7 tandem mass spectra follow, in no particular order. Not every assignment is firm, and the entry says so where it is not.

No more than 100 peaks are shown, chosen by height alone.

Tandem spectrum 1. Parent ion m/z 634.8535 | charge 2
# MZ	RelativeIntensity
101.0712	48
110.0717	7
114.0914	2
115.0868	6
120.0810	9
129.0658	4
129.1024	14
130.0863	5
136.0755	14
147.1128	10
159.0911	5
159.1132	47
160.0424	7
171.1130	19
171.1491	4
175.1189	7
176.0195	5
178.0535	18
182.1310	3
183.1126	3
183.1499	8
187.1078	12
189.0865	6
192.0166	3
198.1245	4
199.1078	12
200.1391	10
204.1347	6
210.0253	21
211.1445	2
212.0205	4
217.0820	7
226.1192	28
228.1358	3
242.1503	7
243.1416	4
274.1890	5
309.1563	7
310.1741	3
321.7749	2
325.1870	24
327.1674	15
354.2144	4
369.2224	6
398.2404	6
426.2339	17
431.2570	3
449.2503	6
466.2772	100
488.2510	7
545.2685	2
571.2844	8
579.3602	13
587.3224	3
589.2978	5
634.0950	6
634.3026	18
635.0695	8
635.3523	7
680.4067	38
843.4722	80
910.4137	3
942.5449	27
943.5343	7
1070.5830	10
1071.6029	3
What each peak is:
466.2772: y_4
843.4722: y_7
101.0712: immonium Q
680.4067: y_6
226.1192: internal PQ
942.5449: y_8
325.1870: internal PQV
171.1130: a_2
426.2339: b_4
327.1674: b_3
136.0755: immonium Y
579.3602: y_5
199.1078: b_2
200.1391: internal QV-CO
183.1499: internal IP-CO
571.2844: b_5-H2O
175.1189: y_1
488.2510: internal PQVY
309.1563: b_3-H2O
449.2503: y_4-NH3
369.2224: y_3
398.2404: a_4
589.2978: b_5
198.1245: internal PQ-CO
228.1358: internal QV
211.1445: internal IP
Best hit: TPQVYTIPPPR [99%]

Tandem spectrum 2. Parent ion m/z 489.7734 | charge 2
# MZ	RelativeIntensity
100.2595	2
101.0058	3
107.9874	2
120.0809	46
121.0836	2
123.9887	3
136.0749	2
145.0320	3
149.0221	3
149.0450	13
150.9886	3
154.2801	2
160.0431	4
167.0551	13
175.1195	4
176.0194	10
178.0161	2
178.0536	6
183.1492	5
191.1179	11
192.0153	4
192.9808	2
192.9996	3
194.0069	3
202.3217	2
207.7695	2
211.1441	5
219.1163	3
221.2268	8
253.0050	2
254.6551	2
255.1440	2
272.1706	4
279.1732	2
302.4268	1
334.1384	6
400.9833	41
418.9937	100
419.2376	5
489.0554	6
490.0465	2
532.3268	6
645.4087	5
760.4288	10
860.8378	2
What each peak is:
120.0809: immonium F
191.1179: a_2
760.4288: y_6
532.3268: y_4
334.1384: b_3
419.2376: y_3
645.4087: y_5
175.1195: y_1
272.1706: y_2
219.1163: b_2
255.1440: y_2-NH3
121.0836: immonium F isotope
Best hit: FADLIFPR [99%]

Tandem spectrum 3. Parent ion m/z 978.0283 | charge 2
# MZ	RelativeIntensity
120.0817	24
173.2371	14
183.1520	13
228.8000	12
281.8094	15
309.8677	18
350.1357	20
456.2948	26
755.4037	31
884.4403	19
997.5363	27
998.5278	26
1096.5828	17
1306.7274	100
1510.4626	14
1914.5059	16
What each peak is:
1306.7274: y_12
755.4037: y_7
997.5363: y_9
456.2948: y_4
120.0817: immonium F
350.1357: internal FSD
884.4403: y_8
1096.5828: y_10
Best hit: SVFSDLPLVIEPSDLAPR [90%]

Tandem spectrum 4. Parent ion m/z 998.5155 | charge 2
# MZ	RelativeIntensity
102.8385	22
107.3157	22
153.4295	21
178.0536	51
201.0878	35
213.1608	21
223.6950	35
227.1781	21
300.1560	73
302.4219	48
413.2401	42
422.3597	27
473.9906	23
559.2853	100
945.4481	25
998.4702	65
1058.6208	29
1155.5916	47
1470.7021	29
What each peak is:
559.2853: y_5
300.1560: b_3
1155.5916: y_11
413.2401: b_4
201.0878: b_2
1470.7021: y_14
227.1781: internal IL
213.1608: internal VI
Best hit: AEVILADEPIASLDPESAR [90%]

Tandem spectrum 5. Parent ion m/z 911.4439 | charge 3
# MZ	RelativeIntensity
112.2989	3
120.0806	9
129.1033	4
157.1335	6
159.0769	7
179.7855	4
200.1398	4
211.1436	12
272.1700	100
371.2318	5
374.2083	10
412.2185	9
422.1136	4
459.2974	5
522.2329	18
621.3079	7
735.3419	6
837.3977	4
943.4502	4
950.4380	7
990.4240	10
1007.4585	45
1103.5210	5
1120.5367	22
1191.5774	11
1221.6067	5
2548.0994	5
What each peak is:
1007.4585: y_9
1120.5367: y_10
522.2329: y_4
1191.5774: y_11
990.4240: y_9-NH3
120.0806: immonium F
621.3079: y_5
159.0769: b_2
950.4380: y_8
735.3419: y_6
1103.5210: y_10-NH3
371.2318: b_4
129.1033: y_1-H2O
Best hit: SAIVSAFYTGTSENLAIGNTNVC[Carbamidomethyl]NTK [90%]

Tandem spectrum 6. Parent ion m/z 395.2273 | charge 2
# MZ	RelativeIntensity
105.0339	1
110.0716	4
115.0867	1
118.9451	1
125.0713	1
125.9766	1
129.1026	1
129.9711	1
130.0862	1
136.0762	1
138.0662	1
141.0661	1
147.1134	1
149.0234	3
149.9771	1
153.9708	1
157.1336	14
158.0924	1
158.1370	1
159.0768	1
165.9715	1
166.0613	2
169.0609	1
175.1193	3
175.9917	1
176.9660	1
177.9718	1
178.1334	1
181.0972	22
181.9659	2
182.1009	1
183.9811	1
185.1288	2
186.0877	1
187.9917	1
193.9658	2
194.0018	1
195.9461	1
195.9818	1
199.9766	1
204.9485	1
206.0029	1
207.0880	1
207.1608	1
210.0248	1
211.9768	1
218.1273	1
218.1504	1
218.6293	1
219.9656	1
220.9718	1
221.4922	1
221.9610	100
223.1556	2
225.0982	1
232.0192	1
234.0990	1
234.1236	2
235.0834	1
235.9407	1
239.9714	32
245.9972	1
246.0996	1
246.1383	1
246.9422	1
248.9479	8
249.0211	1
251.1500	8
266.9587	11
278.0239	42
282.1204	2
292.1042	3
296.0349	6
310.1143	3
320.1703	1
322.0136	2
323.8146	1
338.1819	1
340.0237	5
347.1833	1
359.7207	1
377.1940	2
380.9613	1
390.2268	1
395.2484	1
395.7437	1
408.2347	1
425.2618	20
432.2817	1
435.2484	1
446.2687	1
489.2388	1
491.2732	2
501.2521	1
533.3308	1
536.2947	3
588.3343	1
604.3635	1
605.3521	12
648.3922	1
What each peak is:
129.1026: y_1-H2O
186.0877: b_2
147.1134: y_1
218.1504: y_2
432.2817: y_4
604.3635: y_6
130.0862: y_1-NH3
169.0609: b_2-NH3
158.0924: a_2
533.3308: y_5
Best hit: ANATTLAK [60%]

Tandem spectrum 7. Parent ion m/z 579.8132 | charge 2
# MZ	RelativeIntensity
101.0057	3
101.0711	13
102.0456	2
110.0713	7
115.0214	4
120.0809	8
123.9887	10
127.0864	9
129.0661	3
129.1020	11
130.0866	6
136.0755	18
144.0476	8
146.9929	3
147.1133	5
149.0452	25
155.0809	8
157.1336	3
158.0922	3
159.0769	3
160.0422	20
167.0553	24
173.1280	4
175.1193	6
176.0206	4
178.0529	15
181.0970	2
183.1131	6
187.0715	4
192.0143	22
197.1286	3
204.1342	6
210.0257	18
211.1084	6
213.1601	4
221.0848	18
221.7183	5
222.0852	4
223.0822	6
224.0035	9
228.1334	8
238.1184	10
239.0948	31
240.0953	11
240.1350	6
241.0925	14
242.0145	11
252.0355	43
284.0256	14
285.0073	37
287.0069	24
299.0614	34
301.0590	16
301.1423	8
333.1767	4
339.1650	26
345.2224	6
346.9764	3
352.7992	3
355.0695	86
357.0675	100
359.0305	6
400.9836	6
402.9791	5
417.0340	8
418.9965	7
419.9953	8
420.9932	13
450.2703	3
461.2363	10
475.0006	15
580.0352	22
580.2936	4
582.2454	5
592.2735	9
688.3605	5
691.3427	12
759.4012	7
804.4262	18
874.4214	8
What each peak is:
804.4262: y_8
691.3427: y_7
129.1020: y_1-H2O
238.1184: b_3-H2O
461.2363: y_5
127.0864: a_2
592.2735: y_6
155.0809: b_2
228.1334: a_3
204.1342: y_2
130.0866: y_1-NH3
147.1133: y_1
333.1767: y_3
450.2703: b_5-H2O
Best hit: GPTVLVMGAEGK [90%]

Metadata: The protease here was trypsin. Instrument: Orbitrap Fusion. The peak lists were processed by MaxQuant, which moves fragments of known charge to their 1+ m/z.